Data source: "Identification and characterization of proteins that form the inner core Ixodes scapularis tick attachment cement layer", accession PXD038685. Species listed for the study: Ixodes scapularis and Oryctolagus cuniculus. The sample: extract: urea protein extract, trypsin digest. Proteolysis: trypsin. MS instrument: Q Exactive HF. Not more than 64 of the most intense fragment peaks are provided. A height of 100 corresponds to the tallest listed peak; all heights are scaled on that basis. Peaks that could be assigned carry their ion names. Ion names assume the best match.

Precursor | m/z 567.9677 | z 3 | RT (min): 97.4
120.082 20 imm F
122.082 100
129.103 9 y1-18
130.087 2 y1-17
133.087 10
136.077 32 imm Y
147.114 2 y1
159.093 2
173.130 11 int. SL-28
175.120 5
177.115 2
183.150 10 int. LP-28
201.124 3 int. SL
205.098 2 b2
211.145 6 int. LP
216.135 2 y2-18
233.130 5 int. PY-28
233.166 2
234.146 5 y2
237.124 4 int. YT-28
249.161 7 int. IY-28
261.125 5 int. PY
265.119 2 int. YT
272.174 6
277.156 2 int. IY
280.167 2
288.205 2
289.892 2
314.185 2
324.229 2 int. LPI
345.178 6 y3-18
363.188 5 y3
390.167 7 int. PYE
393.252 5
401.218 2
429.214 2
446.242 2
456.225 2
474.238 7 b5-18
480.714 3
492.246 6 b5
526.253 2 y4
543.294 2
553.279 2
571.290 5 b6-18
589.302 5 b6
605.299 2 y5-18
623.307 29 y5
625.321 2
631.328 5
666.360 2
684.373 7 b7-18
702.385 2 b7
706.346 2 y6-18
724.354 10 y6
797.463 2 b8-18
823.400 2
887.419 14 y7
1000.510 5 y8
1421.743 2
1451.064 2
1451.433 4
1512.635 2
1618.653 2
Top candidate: FGSSLPIIYTPYESK
Conf.: very strong
Also possible: n/a
Modifications: none; Calculated mass: 1700.8661 Da; Explained intensity: 59%; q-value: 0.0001; Species: Ixodes scapularis